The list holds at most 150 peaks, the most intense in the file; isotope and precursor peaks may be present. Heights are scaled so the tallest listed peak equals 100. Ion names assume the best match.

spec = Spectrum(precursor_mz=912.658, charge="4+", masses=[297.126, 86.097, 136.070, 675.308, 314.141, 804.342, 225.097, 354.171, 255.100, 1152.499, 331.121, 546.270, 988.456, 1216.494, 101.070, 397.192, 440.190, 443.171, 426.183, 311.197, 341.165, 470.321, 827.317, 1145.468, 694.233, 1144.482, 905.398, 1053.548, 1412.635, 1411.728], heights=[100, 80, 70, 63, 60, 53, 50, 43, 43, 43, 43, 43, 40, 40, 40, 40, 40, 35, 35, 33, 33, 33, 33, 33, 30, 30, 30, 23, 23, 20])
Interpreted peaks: 546.270 = y5, 675.308 = y6 +E, 804.342 = y7 +E, 905.398 = y8 +T, 1144.482 = b12, 86.097 = imm. L/I, 101.070 = imm. Q
Likeliest peptide: AALNADC[Carbamidomethyl]DGQAGLQELAGNATMLFYM[Oxidation]TEEGQEGR 40% / AALNADC[Carbamidomethyl]DGQAGLQELAGNATM[Oxidation]LFYMTEEGQEGR 20%
The site of the modification is ambiguous.
Observed mass: 3646.603 Da

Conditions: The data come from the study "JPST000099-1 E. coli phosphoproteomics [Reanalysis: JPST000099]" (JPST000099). The sample material stems from Escherichia coli. Experimental condition: extract: phosphopeptide enrichment. The digestion used trypsin. Acquired on TripleTOF 5600.